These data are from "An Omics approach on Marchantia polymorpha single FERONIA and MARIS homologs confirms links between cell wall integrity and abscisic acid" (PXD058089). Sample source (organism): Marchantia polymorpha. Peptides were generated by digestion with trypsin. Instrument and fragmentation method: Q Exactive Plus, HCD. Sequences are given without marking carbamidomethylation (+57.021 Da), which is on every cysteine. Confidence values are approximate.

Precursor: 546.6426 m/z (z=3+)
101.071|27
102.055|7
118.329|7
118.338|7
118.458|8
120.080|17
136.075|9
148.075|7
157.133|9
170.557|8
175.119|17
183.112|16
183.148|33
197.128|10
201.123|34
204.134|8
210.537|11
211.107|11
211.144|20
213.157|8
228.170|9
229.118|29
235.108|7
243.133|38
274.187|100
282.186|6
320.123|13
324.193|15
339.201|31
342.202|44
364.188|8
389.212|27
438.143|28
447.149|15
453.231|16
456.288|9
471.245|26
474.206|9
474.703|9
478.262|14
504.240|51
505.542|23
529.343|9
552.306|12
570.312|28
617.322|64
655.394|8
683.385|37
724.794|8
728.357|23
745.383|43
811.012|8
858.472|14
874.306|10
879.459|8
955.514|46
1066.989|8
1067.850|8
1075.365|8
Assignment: EVLEVIPLQLN(deam)DVR (confident)
Elemental formula: C73H124N18O24 | Calculated monoisotopic mass: 1636.9036 Da | Mass error: +1.5 ppm | Explained intensity: 69% | Backbone bonds with an ion: 12 of 13 | Neutral mass: 1636.906 Da | Order not shown by the fragments: E1-V2
Peak assignments:
274.187	y2
617.322	y5
504.240	y4
955.514	y8
342.202	b3
745.383	y6
243.133	int LE
201.123	a2
183.148	int IP-CO
339.201	int PLQ
229.118	b2
570.312	b5
389.212	y3
101.071	Imm-Q
471.245	b4
728.357	y6-NH3
211.144	int IP
175.119	y1
453.231	b4-H2O
324.193	b3-H2O
858.472	y7
478.262	y8 2+
552.306	b5-H2O
211.107	b2-H2O
213.157	int VL
364.188	y6-H2O 2+
102.055	a1